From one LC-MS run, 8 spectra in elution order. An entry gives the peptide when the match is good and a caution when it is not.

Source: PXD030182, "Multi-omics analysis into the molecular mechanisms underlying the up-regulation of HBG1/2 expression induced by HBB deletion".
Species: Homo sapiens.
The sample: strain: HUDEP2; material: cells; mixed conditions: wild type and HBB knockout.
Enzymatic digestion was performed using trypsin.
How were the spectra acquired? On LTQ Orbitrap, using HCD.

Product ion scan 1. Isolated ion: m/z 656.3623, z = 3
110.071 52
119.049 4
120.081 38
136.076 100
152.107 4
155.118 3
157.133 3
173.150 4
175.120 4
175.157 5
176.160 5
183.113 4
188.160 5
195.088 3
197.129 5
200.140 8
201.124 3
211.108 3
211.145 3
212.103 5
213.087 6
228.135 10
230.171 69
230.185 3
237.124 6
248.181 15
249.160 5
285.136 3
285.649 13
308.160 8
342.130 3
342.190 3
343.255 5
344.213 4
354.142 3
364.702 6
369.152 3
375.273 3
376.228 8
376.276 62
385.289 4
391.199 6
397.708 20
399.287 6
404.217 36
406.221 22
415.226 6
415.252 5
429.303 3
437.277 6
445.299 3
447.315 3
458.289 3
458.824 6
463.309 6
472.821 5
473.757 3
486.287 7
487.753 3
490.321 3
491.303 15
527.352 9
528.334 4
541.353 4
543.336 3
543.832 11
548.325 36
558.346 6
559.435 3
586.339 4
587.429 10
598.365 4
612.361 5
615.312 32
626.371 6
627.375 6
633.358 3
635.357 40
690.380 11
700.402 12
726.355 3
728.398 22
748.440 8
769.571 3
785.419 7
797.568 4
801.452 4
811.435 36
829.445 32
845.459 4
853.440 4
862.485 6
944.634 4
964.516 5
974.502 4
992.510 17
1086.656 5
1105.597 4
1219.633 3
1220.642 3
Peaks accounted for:
| m/z | ion |
|---|---|
| 376.276 | y1 |
| 491.303 | y2 |
| 548.325 | y3 |
| 635.357 | y4 |
| 748.440 | y5 |
| 862.485 | y6 |
| 404.217 | b1 |
| 615.312 | b3 |
| 728.398 | b4 |
| 829.445 | b5 |
| 992.510 | b6 |
| 1105.597 | b7 |
| 1219.633 | b8 |
| 845.459 | y6-NH3 |
| 811.435 | b5-H2O |
| 974.502 | b6-H2O |
| 700.402 | a4 |
| 801.452 | a5 |
| 964.516 | a6 |
| 183.113 | internal LS-H2O |
| 200.140 | internal NL-CO |
| 201.124 | internal LS |
| 212.103 | internal PN |
| 228.135 | internal NL |
| 391.199 | internal YLN |
| 136.076 | immonium Y |
| 230.171 | intact tag |
| 1220.642 | b8 iso1 |
Peptide call: [+229.1629]-C[+71.0371]PNLTYLNLSGN[+0.9840]K[+229.1629] - 0.90
Protein's organism: Homo sapiens

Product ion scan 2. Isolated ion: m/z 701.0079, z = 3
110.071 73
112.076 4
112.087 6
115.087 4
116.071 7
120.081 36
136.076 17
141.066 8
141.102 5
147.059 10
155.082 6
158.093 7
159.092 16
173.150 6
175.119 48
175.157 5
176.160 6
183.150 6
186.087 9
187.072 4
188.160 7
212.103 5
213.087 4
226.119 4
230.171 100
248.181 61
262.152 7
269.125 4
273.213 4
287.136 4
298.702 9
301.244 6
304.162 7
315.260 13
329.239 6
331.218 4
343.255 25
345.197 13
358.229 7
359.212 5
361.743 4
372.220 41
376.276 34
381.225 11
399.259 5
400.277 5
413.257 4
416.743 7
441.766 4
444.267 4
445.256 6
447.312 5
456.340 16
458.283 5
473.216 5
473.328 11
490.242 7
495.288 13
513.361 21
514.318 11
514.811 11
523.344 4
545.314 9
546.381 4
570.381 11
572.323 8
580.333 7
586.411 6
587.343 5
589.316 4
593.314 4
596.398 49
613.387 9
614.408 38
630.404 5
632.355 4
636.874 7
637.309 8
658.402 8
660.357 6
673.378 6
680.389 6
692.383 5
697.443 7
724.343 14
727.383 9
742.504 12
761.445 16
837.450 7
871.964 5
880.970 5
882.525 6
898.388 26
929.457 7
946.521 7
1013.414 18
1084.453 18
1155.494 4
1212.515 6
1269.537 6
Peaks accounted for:
| m/z | ion |
|---|---|
| 175.119 | y1 |
| 304.162 | y2 |
| 490.242 | y3 |
| 637.309 | y4 |
| 724.343 | y5 |
| 898.388 | y6 |
| 1013.414 | y7 |
| 1084.453 | y8 |
| 1155.494 | y9 |
| 1212.515 | y10 |
| 1269.537 | y11 |
| 343.255 | b1 |
| 456.340 | b2 |
| 513.361 | b3 |
| 614.408 | b4 |
| 761.445 | b5 |
| 946.521 | b8 |
| 158.093 | y1-NH3 |
| 287.136 | y2-NH3 |
| 473.216 | y3-NH3 |
| 596.398 | b4-H2O |
| 697.443 | b5-CH4SO |
| 882.525 | b8-CH4SO |
| 315.260 | a1 |
| 586.411 | a4 |
| 186.087 | internal AGG |
| 112.087 | immonium R-NH3 |
| 120.081 | immonium F |
| 159.092 | immonium W |
| 230.171 | intact tag |
Peptide call: [+229.1629]-LLGTM[+15.9949]AGGAADC[+71.0371]SFWER - 0.90
Protein's organism: Homo sapiens

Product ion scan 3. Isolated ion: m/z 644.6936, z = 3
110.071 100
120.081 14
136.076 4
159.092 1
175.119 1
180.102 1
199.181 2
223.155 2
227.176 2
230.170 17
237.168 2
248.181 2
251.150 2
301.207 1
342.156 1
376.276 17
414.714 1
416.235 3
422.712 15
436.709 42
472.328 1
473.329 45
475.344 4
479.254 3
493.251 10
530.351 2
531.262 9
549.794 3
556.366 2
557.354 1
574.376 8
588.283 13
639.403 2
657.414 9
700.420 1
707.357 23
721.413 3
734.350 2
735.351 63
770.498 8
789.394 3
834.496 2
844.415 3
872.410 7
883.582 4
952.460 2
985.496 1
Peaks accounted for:
| m/z | ion |
|---|---|
| 376.276 | y1 |
| 473.329 | y2 |
| 237.168 | y2++ |
| 574.376 | y3 |
| 721.413 | y4 |
| 834.496 | y5 |
| 301.207 | b1 |
| 416.235 | b2 |
| 531.262 | b3 |
| 588.283 | b4 |
| 735.351 | b5 |
| 872.410 | b6 |
| 436.709 | b6++ |
| 985.496 | b7 |
| 493.251 | b7++ |
| 549.794 | b8++ |
| 556.366 | y3-H2O |
| 557.354 | y3-NH3 |
| 657.414 | y4-CH4SO |
| 770.498 | y5-CH4SO |
| 883.582 | y6-CH4SO |
| 707.357 | a5 |
| 844.415 | a6 |
| 199.181 | internal LL-CO |
| 223.155 | internal HL-CO |
| 227.176 | internal LL |
| 251.150 | internal HL |
| 342.156 | internal GFH |
| 110.071 | immonium H |
| 120.081 | immonium F |
| 230.170 | intact tag |
Peptide call: [+229.1629]-ADDGFHLLLM[+15.9949]TPK[+229.1629] - 0.99
Protein's organism: Homo sapiens

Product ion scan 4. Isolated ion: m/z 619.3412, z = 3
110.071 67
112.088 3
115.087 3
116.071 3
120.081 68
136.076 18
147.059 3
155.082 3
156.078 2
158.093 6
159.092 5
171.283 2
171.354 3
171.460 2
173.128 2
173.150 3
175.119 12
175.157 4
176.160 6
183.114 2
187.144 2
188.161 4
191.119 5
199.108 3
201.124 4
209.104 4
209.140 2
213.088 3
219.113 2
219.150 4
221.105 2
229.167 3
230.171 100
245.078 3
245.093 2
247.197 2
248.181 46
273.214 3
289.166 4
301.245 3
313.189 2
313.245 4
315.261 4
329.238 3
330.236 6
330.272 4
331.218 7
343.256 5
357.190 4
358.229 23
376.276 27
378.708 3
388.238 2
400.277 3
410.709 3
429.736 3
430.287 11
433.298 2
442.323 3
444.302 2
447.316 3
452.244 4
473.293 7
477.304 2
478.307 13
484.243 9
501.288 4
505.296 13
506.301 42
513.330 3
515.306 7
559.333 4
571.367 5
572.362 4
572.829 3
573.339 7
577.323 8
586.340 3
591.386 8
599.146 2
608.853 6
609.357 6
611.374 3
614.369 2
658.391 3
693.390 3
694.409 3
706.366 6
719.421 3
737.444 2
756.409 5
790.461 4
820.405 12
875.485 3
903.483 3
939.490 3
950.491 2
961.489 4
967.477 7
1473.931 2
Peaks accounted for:
| m/z | ion |
|---|---|
| 376.276 | y1 |
| 473.293 | y2 |
| 572.362 | y3 |
| 790.461 | y5 |
| 331.218 | b1 |
| 430.287 | b2 |
| 577.323 | b3 |
| 706.366 | b4 |
| 820.405 | b5 |
| 967.477 | b6 |
| 756.409 | b5-CH4SO |
| 903.483 | b6-CH4SO |
| 120.081 | immonium F |
| 230.171 | intact tag |
Peptide call: [+229.1629]-TVM[+15.9949]ENFVAFVD[-18.0106]K[+229.1629] - 0.75; else something unlisted - 0.25

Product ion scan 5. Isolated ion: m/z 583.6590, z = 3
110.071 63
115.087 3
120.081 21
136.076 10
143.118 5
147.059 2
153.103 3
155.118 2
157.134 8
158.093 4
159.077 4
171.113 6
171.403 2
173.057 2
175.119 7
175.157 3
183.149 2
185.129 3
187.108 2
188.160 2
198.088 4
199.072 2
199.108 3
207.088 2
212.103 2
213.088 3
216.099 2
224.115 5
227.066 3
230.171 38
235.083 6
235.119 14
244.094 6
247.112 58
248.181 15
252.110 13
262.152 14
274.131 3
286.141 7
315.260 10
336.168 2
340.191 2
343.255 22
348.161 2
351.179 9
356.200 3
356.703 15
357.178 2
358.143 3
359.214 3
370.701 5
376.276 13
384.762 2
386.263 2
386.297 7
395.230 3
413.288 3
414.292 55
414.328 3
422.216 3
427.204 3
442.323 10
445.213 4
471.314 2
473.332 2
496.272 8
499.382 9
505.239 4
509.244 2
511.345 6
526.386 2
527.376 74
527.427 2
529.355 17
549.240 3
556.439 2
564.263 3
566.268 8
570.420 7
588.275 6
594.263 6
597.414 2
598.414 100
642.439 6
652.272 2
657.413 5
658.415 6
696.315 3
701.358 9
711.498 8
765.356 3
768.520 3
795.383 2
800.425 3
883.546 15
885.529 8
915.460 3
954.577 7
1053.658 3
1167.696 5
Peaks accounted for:
| m/z | ion |
|---|---|
| 247.112 | y2 |
| 348.161 | y3 |
| 445.213 | y4 |
| 696.315 | y6 |
| 795.383 | y7 |
| 343.255 | b1 |
| 414.292 | b2 |
| 527.376 | b3 |
| 598.414 | b4 |
| 711.498 | b5 |
| 768.520 | b6 |
| 883.546 | b7 |
| 954.577 | b8 |
| 1053.658 | b9 |
| 1167.696 | b10 |
| 427.204 | y4-H2O |
| 564.263 | y5-H2O |
| 315.260 | a1 |
| 386.297 | a2 |
| 499.382 | a3 |
| 570.420 | a4 |
| 143.118 | internal LG-CO |
| 157.134 | internal AI-CO |
| 171.113 | internal LG |
| 173.057 | internal GD |
| 185.129 | internal AI |
| 199.108 | internal PT |
| 224.115 | internal NH-CO |
| 235.119 | internal HP |
| 244.094 | internal GDA |
| 252.110 | internal NH |
| 286.141 | internal LGD |
| 336.168 | internal HPT |
| 351.179 | internal VNH |
| 357.178 | internal ALGD |
| 422.216 | internal AVNH |
| 110.071 | immonium H |
| 230.171 | intact tag |
Peptide call: [+229.1629]-LAIALGDAVNHPTPM - 0.99
Protein's organism: Homo sapiens

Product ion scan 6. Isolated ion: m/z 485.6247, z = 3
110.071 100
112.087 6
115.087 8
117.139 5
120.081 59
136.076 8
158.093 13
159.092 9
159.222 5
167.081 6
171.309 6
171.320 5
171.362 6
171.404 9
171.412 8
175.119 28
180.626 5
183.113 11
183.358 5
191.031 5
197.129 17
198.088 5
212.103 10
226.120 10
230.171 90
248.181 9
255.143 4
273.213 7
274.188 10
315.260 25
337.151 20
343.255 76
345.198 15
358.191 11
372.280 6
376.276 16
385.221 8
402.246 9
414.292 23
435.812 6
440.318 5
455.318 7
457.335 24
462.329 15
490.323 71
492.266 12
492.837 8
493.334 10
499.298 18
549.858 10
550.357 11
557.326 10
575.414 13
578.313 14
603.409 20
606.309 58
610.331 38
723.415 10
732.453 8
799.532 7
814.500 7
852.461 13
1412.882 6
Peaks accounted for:
| m/z | ion |
|---|---|
| 175.119 | y1 |
| 274.188 | y2 |
| 402.246 | y3 |
| 499.298 | y4 |
| 610.331 | y5 |
| 723.415 | y6 |
| 852.461 | y7 |
| 343.255 | b1 |
| 490.323 | b2 |
| 603.409 | b3 |
| 732.453 | b4 |
| 158.093 | y1-NH3 |
| 385.221 | y3-NH3 |
| 315.260 | a1 |
| 462.329 | a2 |
| 575.414 | a3 |
| 226.120 | internal PQ |
| 337.151 | internal E[-18.0106]PQ |
| 112.087 | immonium R-NH3 |
| 120.081 | immonium F |
| 230.171 | intact tag |
Peptide call: [+229.1629]-LFLELE[-18.0106]PQVR - 0.90
Protein's organism: Homo sapiens

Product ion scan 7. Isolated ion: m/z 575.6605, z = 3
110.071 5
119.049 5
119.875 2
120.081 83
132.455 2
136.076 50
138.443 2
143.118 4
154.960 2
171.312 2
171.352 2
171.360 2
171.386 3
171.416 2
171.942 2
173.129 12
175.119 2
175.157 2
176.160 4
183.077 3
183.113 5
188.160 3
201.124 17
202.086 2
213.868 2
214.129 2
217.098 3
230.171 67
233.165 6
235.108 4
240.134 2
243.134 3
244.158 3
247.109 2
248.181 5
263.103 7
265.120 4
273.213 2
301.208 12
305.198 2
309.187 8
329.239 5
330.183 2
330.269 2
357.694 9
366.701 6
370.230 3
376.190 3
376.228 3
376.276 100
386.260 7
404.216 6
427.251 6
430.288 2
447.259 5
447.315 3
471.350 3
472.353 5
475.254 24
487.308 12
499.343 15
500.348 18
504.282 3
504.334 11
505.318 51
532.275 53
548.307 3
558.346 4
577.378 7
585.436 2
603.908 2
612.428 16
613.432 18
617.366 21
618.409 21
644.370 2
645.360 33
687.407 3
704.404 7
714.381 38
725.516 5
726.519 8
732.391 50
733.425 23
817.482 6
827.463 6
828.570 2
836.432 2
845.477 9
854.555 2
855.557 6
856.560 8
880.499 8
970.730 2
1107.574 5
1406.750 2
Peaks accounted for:
| m/z | ion |
|---|---|
| 376.276 | y1 |
| 505.318 | y2 |
| 618.409 | y3 |
| 733.425 | y4 |
| 880.499 | y5 |
| 301.208 | b1 |
| 475.254 | b2 |
| 532.275 | b3 |
| 645.360 | b4 |
| 732.391 | b5 |
| 845.477 | b6 |
| 1107.574 | b8 |
| 487.308 | y2-H2O |
| 244.158 | y2-H2O++ |
| 1406.750 | y10-H2O |
| 714.381 | b5-H2O |
| 827.463 | b6-H2O |
| 273.213 | a1 |
| 447.259 | a2 |
| 504.282 | a3 |
| 617.366 | a4 |
| 817.482 | a6 |
| 173.129 | internal IS-CO |
| 183.113 | internal IS-H2O |
| 201.124 | internal IS |
| 235.108 | internal FD-CO |
| 243.134 | internal LE |
| 263.103 | internal FD |
| 376.190 | internal LFD |
| 120.081 | immonium F |
| 230.171 | intact tag |
Peptide call: [+229.1629]-AC[+71.0371]GISLFDLEK[+229.1629] - 0.90
Protein's organism: Homo sapiens

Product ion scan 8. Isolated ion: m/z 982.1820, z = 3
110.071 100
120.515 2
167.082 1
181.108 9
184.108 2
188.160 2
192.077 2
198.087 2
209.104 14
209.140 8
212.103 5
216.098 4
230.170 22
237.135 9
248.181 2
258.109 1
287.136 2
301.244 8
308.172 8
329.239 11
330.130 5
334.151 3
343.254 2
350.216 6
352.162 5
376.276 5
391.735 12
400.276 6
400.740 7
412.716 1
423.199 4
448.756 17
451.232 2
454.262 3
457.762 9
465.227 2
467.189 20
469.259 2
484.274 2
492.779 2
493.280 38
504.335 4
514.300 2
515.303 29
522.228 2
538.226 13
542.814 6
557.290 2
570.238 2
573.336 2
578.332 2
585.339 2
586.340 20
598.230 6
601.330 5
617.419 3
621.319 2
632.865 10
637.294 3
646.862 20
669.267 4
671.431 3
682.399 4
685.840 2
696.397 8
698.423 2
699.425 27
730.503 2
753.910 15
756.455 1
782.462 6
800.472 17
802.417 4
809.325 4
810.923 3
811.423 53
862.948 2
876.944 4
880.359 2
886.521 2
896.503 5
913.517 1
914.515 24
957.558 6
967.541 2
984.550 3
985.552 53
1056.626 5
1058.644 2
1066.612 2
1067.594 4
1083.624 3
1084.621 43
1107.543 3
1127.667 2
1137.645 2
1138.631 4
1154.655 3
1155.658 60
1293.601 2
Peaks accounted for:
| m/z | ion |
|---|---|
| 376.276 | y1 |
| 504.335 | y2 |
| 617.419 | y3 |
| 730.503 | y4 |
| 1058.644 | y7 |
| 454.262 | b2 |
| 601.330 | b3 |
| 465.227 | b6++ |
| 557.290 | b8++ |
| 621.319 | b9++ |
| 685.840 | b10++ |
| 585.339 | y8-NH3++ |
| 573.336 | a3 |
| 110.071 | immonium H |
| 230.170 | intact tag |
Peptide call: [+229.1629]-SHFPGC[+71.0371]LAQEMQQQAQELLQK[+229.1629] isolated at M+1 - 0.70; else something unlisted - 0.30